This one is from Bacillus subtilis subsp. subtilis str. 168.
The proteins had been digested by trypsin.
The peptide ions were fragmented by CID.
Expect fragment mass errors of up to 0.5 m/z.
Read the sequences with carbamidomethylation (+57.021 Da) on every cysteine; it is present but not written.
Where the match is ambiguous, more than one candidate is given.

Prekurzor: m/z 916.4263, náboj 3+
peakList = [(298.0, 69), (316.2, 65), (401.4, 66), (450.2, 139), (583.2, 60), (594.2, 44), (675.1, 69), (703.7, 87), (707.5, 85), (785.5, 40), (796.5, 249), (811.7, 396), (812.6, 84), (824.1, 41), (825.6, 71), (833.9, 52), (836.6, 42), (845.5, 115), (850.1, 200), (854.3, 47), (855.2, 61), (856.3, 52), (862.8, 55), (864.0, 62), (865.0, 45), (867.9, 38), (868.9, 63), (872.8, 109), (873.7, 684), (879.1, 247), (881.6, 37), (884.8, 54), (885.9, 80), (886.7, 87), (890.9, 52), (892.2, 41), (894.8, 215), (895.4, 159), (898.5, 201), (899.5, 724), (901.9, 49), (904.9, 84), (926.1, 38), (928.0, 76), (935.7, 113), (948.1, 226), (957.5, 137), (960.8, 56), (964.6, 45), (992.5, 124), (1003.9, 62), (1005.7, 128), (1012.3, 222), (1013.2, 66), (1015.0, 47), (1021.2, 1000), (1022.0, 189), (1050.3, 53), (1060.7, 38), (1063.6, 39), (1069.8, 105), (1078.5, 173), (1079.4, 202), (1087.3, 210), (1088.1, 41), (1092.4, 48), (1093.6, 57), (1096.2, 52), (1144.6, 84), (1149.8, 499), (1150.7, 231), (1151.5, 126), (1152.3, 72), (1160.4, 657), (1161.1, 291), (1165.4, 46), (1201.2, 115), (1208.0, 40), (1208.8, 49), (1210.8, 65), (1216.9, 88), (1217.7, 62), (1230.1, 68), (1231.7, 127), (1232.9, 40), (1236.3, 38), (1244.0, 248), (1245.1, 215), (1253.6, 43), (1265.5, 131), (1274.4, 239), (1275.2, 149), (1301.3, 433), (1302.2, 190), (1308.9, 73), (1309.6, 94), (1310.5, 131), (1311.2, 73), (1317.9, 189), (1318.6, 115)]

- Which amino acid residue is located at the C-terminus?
  K, that is, lysine.

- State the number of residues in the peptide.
  A total of 25 residues.

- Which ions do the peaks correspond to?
  m/z 450.2: y_4
m/z 1253.6: y_11
m/z 899.5: y_16²⁺
m/z 928.0: y_17²⁺
m/z 992.5: y_18²⁺
m/z 1021.2: y_19²⁺
m/z 1078.5: y_20²⁺
m/z 1160.4: y_21²⁺
m/z 1216.9: y_22²⁺
m/z 811.7: y_22³⁺
m/z 1274.4: y_23²⁺
m/z 850.1: y_23³⁺
m/z 1317.9: y_24²⁺
m/z 879.1: y_24³⁺
m/z 316.2: b_3
m/z 707.5: b_6
m/z 1063.6: b_10
m/z 926.1: b_17²⁺
m/z 1149.8: b_21²⁺
m/z 1244.0: b_23²⁺
m/z 1301.3: b_24²⁺
m/z 1079.4: y_10-H2O

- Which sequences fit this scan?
  1) ISDIYDGEGITSSRRTVSNMDGMDK, probability 99%

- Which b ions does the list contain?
  b3, b6, b10, b17, b21, b23 and b24.

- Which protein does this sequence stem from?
  Phosphopentomutase (drm, P46353), residues 243 to 267.